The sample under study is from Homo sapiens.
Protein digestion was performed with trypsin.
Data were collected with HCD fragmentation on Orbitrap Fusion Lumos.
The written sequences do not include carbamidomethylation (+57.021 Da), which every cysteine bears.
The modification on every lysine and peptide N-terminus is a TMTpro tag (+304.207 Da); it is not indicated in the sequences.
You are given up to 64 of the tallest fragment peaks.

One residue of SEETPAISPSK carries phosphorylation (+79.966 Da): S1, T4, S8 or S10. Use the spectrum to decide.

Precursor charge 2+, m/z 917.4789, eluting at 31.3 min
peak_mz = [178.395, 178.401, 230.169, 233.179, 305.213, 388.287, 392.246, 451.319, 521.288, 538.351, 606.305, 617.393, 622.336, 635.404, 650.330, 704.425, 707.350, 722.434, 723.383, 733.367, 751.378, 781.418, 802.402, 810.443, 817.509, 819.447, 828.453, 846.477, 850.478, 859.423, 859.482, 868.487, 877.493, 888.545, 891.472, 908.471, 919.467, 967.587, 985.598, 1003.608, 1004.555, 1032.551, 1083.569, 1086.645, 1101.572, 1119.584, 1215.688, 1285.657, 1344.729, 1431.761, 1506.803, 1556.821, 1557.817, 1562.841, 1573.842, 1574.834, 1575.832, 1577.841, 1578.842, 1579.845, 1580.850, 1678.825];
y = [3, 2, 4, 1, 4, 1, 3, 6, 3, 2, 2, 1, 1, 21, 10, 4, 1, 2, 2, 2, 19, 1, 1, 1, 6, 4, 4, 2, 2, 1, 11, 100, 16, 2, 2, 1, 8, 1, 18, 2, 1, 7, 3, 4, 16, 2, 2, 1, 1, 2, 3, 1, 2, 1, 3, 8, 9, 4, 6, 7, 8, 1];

S8 accounts for y2+ at 538.351 and y3+ at 635.404, which S10 cannot do. With the modification on S8 there is a fit to b4+ at 751.378, b6+ at 919.467 and b7+ at 1032.551; with it on T4 there is not. S8, not S1, is consistent with b3+ at 650.330, b4+ at 751.378 and b6+ at 919.467. The site is S8, that is, SEETPAIS[Phospho]PSK.

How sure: high, 99%
Explained peaks:
mz,ion
451.319,y1+
538.351,y2+
635.404,y3+
802.402,y4+
1083.569,y7+
392.246,b1+
521.288,b2+
650.330,b3+
751.378,b4+
919.467,b6+
1032.551,b7+
617.393,y3-H2O+
704.425,y4-H3PO4+
817.509,y5-H3PO4+
888.545,y6-H3PO4+
985.598,y7-H3PO4+
1086.645,y8-H3PO4+
1215.688,y9-H3PO4+
1344.729,y10-H3PO4+
733.367,b4-H2O+
1101.572,b8-H3PO4+
1285.657,b10-H3PO4+
622.336,a3+
723.383,a4+
891.472,a6+
1004.555,a7+
868.487,parent-H3PO4++
908.471,parent-H2O++
305.213,intact tag